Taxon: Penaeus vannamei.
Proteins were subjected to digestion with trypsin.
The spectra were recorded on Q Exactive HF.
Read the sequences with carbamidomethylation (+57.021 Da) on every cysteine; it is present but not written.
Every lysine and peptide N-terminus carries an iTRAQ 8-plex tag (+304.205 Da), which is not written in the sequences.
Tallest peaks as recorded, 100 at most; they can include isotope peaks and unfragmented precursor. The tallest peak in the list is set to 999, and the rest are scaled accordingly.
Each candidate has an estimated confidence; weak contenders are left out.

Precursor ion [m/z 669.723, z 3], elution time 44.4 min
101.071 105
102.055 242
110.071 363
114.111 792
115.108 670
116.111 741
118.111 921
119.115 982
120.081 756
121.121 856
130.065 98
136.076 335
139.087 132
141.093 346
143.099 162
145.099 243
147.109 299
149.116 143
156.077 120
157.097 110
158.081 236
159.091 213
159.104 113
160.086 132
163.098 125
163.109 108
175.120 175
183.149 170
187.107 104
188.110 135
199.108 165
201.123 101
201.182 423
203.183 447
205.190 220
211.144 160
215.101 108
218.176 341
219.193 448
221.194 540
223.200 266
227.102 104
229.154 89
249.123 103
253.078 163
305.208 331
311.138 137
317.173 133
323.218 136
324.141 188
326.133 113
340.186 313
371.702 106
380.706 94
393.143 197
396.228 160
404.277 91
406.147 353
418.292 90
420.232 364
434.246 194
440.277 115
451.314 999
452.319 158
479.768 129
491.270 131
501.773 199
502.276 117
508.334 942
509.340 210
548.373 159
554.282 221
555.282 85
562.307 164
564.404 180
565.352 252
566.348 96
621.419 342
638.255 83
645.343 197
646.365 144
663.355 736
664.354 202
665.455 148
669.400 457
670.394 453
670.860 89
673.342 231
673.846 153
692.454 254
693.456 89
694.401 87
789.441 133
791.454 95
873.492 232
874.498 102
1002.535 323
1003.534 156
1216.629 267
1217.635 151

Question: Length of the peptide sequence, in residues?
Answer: Peptide length = 14 residues.

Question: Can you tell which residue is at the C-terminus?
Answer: The residue is lysine (K).

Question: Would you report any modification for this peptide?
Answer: None.

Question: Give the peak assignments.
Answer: y1 = 451.314; y2 = 508.334; y3 = 621.419; y4 = 692.454; b1 = 434.246; b2 = 491.270; b3 = 562.307; b4 = 663.355; b6 = 873.492; b7 = 1002.535; b9 = 1216.629; b4-H2O = 645.343; internal PLE = 340.186; E immonium = 102.055; intact tag = 305.208; tag reporter = 114.111; tag reporter = 115.108; tag reporter = 116.111; tag reporter = 118.111; tag reporter = 119.115; tag reporter = 121.121; y1 iso1 = 452.319; y2 iso1 = 509.340; b4 iso1 = 664.354; y4 iso1 = 693.456; b6 iso1 = 874.498; b7 iso1 = 1003.534; b9 iso1 = 1217.635

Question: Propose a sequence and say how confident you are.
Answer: {"EGATPLEVDVALGK": 0.99}

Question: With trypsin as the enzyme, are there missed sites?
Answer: It has none.

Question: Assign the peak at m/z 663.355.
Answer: Assignment for m/z 663.355: b4, i.e. the first 4 residues (EGAT), charge 1+.